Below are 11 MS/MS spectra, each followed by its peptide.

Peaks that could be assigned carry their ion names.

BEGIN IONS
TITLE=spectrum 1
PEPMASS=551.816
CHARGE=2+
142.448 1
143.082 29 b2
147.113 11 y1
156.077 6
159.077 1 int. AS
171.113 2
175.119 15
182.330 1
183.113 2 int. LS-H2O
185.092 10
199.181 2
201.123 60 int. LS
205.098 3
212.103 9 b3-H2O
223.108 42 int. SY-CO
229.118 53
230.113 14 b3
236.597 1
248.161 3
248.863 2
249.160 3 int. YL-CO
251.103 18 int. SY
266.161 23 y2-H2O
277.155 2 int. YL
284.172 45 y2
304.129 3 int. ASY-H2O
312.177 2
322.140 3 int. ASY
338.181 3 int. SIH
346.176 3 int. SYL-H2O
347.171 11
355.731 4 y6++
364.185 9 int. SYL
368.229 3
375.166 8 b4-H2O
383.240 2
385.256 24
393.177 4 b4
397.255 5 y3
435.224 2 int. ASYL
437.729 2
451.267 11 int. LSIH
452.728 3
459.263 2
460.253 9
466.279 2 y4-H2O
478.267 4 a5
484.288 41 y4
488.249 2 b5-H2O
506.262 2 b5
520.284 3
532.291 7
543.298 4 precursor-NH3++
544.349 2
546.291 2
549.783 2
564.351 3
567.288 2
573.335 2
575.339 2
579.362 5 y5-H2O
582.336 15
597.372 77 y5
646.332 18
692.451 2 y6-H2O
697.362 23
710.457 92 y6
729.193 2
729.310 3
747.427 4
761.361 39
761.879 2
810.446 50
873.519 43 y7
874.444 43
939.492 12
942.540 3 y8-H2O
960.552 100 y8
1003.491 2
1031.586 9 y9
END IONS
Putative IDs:
1) AASYLLSIHK, probability 0.99
Modifications: none; Calculated monoisotopic mass: 1101.6182 Da; Neutral mass: 1101.617 Da

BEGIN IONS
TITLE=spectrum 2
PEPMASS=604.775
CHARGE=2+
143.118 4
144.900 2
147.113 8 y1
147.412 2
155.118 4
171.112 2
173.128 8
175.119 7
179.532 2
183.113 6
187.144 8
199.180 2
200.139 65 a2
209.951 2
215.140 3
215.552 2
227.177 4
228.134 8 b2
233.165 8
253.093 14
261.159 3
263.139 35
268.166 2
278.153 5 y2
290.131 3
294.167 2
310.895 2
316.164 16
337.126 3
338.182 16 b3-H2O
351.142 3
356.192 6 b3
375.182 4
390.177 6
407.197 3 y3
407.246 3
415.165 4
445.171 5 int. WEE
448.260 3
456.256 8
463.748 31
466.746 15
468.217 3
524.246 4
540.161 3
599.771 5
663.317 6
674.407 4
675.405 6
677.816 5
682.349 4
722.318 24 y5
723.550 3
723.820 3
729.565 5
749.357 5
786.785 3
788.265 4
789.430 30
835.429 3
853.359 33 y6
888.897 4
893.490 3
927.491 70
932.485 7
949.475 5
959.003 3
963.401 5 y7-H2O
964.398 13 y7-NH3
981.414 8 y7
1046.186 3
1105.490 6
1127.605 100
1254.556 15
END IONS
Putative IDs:
1) NLQMWEEMK, probability 0.99
Modifications: none; Calculated monoisotopic mass: 1207.5366 Da; Neutral mass: 1207.535 Da

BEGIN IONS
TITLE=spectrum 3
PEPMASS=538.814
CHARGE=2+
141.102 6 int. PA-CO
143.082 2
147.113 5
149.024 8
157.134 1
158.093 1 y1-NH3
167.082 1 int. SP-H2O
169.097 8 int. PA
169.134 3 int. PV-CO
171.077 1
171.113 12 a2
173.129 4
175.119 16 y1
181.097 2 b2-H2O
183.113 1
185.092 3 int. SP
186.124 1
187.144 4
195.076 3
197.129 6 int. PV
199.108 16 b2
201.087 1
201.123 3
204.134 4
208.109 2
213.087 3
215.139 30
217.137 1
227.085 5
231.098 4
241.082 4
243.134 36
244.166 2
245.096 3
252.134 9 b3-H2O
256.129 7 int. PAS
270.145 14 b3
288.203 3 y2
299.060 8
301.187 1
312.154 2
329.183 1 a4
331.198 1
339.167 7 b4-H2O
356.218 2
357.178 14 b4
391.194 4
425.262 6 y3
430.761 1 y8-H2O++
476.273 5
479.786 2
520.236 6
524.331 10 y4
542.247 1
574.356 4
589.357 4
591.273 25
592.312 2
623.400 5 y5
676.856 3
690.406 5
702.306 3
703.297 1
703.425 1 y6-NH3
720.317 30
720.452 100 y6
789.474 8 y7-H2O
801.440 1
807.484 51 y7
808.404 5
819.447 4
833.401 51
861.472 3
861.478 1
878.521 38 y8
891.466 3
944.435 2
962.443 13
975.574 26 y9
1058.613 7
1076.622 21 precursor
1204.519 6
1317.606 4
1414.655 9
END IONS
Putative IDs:
1) TPASPVVHIR, probability 0.99
Modifications: none; Calculated monoisotopic mass: 1075.6138 Da; Neutral mass: 1075.613 Da

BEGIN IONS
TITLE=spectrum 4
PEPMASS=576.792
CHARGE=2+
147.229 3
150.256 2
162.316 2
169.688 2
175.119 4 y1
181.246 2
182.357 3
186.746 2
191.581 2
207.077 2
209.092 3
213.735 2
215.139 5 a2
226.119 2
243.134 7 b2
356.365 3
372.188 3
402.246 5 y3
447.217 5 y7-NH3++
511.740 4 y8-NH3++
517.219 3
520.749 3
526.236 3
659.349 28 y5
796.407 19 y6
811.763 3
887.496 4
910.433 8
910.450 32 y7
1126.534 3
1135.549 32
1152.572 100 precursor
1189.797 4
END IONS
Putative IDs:
1) LENHQENLR, probability 0.99
Modifications: none; Calculated monoisotopic mass: 1151.5683 Da; Neutral mass: 1151.569 Da

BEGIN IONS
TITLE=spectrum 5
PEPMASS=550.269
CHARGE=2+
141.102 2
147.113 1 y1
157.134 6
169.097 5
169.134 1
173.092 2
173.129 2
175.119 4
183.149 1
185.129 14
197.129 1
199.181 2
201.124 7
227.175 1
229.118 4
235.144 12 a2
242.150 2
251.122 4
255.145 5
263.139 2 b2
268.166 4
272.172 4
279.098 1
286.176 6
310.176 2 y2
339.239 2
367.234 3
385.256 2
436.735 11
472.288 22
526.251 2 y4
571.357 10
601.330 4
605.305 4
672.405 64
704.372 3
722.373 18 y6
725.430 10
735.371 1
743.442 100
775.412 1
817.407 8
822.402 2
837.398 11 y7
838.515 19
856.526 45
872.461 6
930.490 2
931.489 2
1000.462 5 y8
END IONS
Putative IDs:
1) VYDPVSEYK, probability 0.90
Modifications: none; Calculated monoisotopic mass: 1098.5233 Da; Neutral mass: 1098.523 Da

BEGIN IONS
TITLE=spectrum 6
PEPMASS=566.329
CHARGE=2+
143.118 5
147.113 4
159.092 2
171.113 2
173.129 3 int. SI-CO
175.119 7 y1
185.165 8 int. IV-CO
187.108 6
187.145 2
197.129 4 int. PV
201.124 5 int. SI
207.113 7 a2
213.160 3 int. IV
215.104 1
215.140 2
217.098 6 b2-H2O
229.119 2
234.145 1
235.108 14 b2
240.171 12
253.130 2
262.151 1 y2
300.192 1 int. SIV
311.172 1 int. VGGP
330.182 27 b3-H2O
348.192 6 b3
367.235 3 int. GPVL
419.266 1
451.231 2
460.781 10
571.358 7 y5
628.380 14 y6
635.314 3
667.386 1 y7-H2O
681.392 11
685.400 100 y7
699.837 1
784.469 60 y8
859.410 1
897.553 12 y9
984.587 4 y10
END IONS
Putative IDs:
1) FSIVGGPVLSR, probability 0.99
Modifications: none; Calculated monoisotopic mass: 1130.6448 Da; Neutral mass: 1130.643 Da

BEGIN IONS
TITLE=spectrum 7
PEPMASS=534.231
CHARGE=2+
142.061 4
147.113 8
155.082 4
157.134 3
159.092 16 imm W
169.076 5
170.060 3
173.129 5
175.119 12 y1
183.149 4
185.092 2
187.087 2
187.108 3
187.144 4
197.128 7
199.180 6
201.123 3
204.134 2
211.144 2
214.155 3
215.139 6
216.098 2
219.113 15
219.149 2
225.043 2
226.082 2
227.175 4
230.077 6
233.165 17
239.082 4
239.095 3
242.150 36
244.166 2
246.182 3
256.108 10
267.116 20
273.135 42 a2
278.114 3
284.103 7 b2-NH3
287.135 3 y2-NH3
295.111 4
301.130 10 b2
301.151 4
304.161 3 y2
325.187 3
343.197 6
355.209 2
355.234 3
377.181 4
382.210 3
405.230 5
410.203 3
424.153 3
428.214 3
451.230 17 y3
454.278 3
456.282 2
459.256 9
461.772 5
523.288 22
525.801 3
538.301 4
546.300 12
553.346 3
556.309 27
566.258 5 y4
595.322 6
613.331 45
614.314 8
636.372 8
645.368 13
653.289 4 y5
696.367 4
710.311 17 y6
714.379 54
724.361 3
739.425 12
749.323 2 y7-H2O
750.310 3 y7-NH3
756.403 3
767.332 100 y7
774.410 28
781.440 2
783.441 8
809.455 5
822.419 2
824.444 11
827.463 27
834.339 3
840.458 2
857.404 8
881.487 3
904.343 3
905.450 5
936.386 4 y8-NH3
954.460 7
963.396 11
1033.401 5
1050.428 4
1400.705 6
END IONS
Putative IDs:
1) NWGGSDFER, probability 0.99
Modifications: none; Calculated monoisotopic mass: 1066.4468 Da; Neutral mass: 1066.447 Da

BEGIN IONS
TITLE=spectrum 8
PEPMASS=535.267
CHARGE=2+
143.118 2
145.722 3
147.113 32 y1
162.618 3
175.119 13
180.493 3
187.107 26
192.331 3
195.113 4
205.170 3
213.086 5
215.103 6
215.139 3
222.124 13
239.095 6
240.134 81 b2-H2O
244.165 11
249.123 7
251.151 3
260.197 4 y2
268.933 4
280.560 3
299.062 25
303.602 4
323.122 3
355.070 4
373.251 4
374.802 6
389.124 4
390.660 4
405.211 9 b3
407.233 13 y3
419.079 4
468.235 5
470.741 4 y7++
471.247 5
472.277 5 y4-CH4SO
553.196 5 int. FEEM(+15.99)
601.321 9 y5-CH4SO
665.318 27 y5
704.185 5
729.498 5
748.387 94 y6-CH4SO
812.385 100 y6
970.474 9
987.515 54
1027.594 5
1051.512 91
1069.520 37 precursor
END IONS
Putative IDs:
1) EKFEEM(+15.99)IK, probability 0.99
Modifications: oxidation on M6; Calculated monoisotopic mass: 1068.5161 Da; Neutral mass: 1068.519 Da

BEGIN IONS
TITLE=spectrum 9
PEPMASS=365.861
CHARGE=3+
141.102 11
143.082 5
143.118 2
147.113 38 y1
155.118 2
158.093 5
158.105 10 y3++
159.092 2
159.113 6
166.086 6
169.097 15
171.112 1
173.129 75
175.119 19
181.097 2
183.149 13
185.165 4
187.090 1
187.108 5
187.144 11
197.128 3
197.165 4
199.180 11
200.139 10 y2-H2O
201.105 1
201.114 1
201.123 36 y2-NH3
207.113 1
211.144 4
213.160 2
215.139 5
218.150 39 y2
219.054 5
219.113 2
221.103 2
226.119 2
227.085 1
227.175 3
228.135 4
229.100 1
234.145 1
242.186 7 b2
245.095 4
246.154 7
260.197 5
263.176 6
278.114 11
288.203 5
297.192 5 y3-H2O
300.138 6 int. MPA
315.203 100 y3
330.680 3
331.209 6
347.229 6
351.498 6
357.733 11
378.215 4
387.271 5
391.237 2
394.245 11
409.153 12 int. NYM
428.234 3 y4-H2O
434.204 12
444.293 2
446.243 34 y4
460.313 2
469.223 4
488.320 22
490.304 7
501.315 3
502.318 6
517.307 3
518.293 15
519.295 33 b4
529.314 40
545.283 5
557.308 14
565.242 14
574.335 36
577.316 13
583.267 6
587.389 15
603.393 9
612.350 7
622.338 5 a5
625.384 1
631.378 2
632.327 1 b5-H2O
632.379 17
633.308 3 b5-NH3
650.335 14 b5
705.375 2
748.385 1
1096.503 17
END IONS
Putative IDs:
1) LKNYMMPAK, probability 0.99
Modifications: none; Calculated monoisotopic mass: 1094.5617 Da; Neutral mass: 1094.561 Da

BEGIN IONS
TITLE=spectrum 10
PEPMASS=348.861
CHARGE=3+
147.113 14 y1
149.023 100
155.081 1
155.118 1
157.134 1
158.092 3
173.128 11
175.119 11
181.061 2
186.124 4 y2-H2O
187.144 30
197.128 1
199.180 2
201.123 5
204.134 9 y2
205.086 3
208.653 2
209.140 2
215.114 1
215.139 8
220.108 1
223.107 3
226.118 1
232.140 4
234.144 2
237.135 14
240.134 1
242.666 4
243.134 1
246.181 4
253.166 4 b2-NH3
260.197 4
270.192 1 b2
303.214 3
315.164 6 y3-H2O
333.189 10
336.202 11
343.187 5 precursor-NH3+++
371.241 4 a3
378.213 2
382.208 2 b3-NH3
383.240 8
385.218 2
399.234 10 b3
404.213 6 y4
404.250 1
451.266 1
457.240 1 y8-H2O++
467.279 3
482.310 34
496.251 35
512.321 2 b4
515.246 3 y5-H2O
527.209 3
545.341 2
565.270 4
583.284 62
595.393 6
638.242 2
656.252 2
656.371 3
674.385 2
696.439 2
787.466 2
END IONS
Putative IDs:
1) IRELEAEGK, probability 0.90
Modifications: none; Calculated monoisotopic mass: 1043.5611 Da; Neutral mass: 1043.561 Da

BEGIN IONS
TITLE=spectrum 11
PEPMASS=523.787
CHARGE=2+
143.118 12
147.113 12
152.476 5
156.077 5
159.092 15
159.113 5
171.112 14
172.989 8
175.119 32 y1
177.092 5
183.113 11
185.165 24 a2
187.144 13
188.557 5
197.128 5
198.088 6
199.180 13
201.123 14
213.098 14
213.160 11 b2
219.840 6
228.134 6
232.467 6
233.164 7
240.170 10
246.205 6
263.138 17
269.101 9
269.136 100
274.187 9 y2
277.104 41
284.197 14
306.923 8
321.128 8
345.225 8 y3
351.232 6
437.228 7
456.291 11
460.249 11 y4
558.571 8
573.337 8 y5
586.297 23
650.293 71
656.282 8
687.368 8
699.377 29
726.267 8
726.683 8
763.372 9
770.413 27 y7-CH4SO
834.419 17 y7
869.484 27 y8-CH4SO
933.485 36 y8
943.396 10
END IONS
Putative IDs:
1) LVNM(+15.99)LDAVR, probability 0.98
Modifications: oxidation on M4; Calculated monoisotopic mass: 1045.5590 Da; Neutral mass: 1045.559 Da

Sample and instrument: Sample origin: Mus musculus. Desthiobiotinylated in vitro transcribed RNA probes on streptavidin beads incubated with differentiated CAD or N2a cell lysate; eluates TCA-precipitated, microwave-assisted trypsin digestion; nanoAcquity UPLC with Q Exactive, HCD; MaxQuant label-free. The protease here was trypsin. The mass spectrometer was Q Exactive HF. Note that fragments of known charge are reported as if singly charged.